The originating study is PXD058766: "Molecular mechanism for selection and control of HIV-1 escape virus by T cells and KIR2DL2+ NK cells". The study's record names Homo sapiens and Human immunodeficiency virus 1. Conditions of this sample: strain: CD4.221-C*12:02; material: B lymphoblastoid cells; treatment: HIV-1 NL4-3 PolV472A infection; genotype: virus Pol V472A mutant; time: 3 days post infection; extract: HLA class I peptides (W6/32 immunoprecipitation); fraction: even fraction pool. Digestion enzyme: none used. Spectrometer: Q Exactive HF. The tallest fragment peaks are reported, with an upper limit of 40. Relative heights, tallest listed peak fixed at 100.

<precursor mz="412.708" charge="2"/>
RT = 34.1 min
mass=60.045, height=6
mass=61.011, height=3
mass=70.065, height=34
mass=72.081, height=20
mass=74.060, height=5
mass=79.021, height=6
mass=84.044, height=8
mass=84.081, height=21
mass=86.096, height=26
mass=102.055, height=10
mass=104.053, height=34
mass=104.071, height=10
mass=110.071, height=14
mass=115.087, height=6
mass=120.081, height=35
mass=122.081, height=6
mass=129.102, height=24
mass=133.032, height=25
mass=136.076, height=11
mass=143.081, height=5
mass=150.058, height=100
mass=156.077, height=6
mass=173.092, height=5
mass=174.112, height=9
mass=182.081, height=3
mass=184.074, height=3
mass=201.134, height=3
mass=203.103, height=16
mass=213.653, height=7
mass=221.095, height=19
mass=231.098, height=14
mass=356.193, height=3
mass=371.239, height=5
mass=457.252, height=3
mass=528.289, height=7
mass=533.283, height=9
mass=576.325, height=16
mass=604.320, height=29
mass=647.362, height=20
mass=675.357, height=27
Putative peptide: FSRAAAAM (90%)
Molecular formula: C35H57N11O10S
Cleavages seen: 3 of 7
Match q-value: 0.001
From protein: Peroxiredoxin-5, mitochondrial (PRDX5, P30044)
Location: 46-53
Measured neutral mass: 823.401 Da
Marked peaks: 60.045 = Imm-S; 104.053 = Imm-M; 115.087 = int. AA-28; 120.081 = Imm-F; 143.081 = int. AA; 150.058 = y1; 221.095 = y2; 533.283 = b5; 576.325 = a6; 604.320 = b6; 647.362 = a7; 675.357 = b7